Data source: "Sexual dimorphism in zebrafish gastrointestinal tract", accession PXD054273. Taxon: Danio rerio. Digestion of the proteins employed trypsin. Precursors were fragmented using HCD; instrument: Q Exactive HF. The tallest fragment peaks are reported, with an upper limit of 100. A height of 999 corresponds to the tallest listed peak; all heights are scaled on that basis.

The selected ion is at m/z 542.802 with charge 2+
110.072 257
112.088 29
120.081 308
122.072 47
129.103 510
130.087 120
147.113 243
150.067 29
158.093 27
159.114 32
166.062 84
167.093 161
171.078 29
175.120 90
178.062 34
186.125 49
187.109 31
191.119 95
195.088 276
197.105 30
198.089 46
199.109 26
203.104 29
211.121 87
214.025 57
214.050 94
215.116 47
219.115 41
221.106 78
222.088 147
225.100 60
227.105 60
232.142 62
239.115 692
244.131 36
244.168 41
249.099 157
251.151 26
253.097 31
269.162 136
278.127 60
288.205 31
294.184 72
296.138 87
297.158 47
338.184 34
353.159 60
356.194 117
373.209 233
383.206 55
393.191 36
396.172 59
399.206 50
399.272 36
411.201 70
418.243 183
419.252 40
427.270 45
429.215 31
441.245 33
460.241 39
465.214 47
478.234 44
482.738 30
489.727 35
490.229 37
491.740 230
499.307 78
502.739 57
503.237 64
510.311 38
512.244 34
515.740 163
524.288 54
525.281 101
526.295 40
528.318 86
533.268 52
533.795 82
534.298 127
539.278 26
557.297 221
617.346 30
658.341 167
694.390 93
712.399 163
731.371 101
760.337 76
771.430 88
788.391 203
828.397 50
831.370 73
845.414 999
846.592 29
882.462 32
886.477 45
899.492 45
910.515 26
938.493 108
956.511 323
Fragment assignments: 147.113 -> y1+ +K; 373.209 -> y3+ +PE; 460.241 -> y4+ +S; 557.297 -> y5+ +P; 658.341 -> y6+ +T; 771.430 -> y7+ +I; 899.492 -> y8+ +Q; 956.511 -> y9+ +G; 186.125 -> b2+ +KG; 427.270 -> b4+ +QI; 528.318 -> b5+ +T; 712.399 -> b7+ +PS; 938.493 -> b9+ +PE; 129.103 -> y1-H2O+; 130.087 -> y1-NH3+; 539.278 -> y5-H2O+; 882.462 -> y8-NH3+; 441.245 -> y8-H2O++; 297.158 -> b3-NH3+; 510.311 -> b5-H2O+; 694.390 -> b7-H2O+; 399.272 -> a4+; 533.795 -> p-H2O++; 534.298 -> p-NH3++
Candidate: KGQITPSPEK
Probability: 0.99
PTMs: none | Elemental formula: C47H81N13O16 | Calculated mass: 1083.5924 Da | Share of listed intensity explained: 29% | Bonds covered: 8 of 9 | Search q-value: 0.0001 | Protein: Bloodthirsty-related gene family, member 31 (btr31, A0A0R4IVY0) | Location: 238-247 | Neutral mass: 1083.589 Da | Order taken from the database: P8-E9